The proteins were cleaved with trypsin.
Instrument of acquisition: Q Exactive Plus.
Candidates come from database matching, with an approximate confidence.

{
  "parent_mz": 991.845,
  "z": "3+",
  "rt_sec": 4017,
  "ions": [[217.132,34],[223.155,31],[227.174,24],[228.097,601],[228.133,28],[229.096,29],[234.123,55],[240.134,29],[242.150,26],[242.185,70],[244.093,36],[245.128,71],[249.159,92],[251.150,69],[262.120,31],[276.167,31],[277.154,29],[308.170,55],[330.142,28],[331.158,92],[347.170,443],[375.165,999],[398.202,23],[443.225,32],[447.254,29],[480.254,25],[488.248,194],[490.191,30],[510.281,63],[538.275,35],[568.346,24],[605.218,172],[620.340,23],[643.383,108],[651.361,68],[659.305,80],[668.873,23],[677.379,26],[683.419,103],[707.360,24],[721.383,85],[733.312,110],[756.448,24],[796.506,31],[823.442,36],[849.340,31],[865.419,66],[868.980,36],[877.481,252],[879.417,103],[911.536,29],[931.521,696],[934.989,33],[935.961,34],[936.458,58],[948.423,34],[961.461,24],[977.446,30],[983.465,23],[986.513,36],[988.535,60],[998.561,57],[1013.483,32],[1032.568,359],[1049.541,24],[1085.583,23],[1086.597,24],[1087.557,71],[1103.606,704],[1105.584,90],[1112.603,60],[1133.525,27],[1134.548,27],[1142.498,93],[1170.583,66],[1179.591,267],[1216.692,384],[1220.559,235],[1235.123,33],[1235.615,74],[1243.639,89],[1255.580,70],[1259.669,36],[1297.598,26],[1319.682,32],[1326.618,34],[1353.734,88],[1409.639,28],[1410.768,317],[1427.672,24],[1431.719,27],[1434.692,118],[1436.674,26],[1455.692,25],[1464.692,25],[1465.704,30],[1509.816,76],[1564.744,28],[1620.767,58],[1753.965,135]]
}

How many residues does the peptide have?
Peptide length = 27 residues.

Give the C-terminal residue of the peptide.
The residue is arginine (R).

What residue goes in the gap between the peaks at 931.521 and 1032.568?
Delta = 101.047; match: threonine (T) (residue mass 101.048).

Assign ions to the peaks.
  276.167 y2 +TR
  620.340 y6
  721.383 y7 +T
  931.521 y9 +PI
  1032.568 y10 +T
  1103.606 y11 +A
  1216.692 y12 +L
  1353.734 y13 +H
  677.379 y13++
  1410.768 y14 +G
  1509.816 y15 +V
  1753.965 y17 +PF
  877.481 y17++
  934.989 y18++ +D
  1049.541 y20++ +ND
  1179.591 y22++ +PY
  1243.639 y23++ +K
  228.097 b2 +[+42.0106]-AN
  375.165 b3 +F
  488.248 b4 +I
  1220.559 b10
  659.305 b11++ +P
  1464.692 b12 +F
  1620.767 b14 +VG
  879.417 b15++ +H
  935.961 b16++ +L
  1085.583 y11-H2O
  668.873 y13-NH3++
  868.980 y17-NH3++
  1170.583 y22-H2O++
  1235.123 y23-NH3++
  1013.483 b18-NH3++
  347.170 a3
  217.132 int PF-CO
  223.155 int HL-CO
  234.123 int NF-CO
  242.185 int IK
  245.128 int PF
  251.150 int HL
  262.120 int NF
  308.170 int GHL
  490.191 int PYND
  538.275 int PFVGH
  605.218 int PYNDD
  651.361 int PFVGHL
  936.458 b16++ 13C
  1235.615 y23-NH3++ 13C
  1465.704 b12 13C

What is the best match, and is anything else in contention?
[+42.0106]-ANFIKPYNDDPFVGHLATPITSSAVTR, very strong

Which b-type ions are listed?
b2, b3, b4, b10, b11, b12, b14, b15 and b16.